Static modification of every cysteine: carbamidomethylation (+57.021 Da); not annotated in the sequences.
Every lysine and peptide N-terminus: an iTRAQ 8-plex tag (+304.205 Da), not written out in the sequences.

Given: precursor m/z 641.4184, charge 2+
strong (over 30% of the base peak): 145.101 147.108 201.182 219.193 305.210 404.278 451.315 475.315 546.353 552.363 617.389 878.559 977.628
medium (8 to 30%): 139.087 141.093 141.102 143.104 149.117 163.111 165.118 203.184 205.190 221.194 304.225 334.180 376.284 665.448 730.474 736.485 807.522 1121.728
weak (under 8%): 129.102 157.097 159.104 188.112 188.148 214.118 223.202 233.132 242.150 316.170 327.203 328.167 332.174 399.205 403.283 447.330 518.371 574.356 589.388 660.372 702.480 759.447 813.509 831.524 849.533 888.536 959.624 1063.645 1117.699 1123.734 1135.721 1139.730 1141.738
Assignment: VAAALTK, uncertain; VAAAITK, uncertain
Mass alone cannot separate the I and L versions.
Peak assignments (first sequence): 214.118 internal AAA; 305.210 tag ion; 327.203 internal AAAL; 376.284 a1; 404.278 b1; 451.315 y1; 475.315 b2; 546.353 b3; 552.363 y2; 617.389 b4; 665.448 y3; 702.480 a5; 730.474 b5; 736.485 y4; 807.522 y5; 813.509 b6-H2O; 831.524 b6; 878.559 y6

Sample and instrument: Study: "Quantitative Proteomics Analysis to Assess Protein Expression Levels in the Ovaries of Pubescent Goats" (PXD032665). organism=Capra hircus. Protease: trypsin. The instrument in this experiment was Q Exactive HF.